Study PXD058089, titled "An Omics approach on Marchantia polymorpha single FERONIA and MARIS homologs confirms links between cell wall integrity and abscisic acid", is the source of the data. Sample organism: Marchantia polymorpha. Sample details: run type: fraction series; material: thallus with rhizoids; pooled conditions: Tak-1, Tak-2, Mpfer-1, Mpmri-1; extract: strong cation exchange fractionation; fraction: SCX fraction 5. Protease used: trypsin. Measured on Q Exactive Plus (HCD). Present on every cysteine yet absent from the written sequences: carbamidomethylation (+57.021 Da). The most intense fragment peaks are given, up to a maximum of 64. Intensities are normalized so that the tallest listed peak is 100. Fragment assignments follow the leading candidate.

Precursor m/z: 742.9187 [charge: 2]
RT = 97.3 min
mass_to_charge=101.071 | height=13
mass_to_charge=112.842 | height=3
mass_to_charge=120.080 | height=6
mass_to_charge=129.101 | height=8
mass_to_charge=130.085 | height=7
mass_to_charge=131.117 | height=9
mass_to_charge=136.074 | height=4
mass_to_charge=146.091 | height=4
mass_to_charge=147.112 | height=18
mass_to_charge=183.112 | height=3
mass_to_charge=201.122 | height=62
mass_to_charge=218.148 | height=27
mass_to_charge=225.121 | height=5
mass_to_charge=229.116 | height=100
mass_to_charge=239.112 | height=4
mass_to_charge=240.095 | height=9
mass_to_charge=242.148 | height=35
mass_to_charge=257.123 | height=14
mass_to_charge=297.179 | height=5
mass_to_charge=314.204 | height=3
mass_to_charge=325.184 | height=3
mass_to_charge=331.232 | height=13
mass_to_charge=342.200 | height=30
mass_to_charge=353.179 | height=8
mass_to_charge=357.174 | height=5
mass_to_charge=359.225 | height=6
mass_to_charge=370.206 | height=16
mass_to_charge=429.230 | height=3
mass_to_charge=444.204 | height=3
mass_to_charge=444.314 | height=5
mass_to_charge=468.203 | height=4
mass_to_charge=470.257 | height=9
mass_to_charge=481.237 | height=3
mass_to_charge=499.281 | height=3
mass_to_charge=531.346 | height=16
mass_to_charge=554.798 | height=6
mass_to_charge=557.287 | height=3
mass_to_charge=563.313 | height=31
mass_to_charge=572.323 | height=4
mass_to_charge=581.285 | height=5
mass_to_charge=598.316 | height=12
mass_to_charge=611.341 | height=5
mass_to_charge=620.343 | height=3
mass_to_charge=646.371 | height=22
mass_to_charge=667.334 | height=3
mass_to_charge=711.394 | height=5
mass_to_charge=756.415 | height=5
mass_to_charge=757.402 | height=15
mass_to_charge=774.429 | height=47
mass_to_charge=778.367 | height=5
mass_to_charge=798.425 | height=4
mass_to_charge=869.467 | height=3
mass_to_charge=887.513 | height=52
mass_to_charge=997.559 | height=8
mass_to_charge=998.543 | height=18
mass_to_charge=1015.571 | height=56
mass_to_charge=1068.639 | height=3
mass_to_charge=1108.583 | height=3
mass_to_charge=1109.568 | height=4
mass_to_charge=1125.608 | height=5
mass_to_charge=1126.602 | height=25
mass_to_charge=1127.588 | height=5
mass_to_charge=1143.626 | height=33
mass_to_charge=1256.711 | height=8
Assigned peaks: 147.112 [y(1) +K], 218.148 [y(2) +A], 331.232 [y(3) +L], 444.314 [y(4) +L], 531.346 [y(5) +S], 646.371 [y(6) +D], 774.429 [y(7) +Q], 887.513 [y(8) +I], 1015.571 [y(9) +Q], 1143.626 [y(10) +Q], 572.323 [y(10)²⁺], 1256.711 [y(11) +L], 229.116 [b(2) +DL], 342.200 [b(3) +L], 470.257 [b(4) +Q], 598.316 [b(5) +Q], 711.394 [b(6) +I], 129.101 [y(1)-H2O], 130.085 [y(1)-NH3], 756.415 [y(7)-H2O], 757.402 [y(7)-NH3], 997.559 [y(9)-H2O], 998.543 [y(9)-NH3], 499.281 [y(9)-H2O²⁺], 1125.608 [y(10)-H2O], 1126.602 [y(10)-NH3], 563.313 [y(10)-H2O²⁺], 620.343 [y(11)-NH3²⁺], 581.285 [b(5)-NH3], 201.122 [a(2)], 314.204 [a(3)], 242.148 [LQ internal], 257.123 [QQ internal], 357.174 [IQD internal], 370.206 [LQQ internal], 429.230 [DSLL internal], 444.204 [IQDS internal], 101.071 [Q immonium]
Top hit: DLLQQIQDSLLAK (very high)
Calculated mass: 1483.8246 Da; Intensity explained: 86%; Bonds covered: 11 of 12; Organism: Marchantia polymorpha; Measured neutral mass: 1483.823 Da; Order not shown by the fragments: D1-L2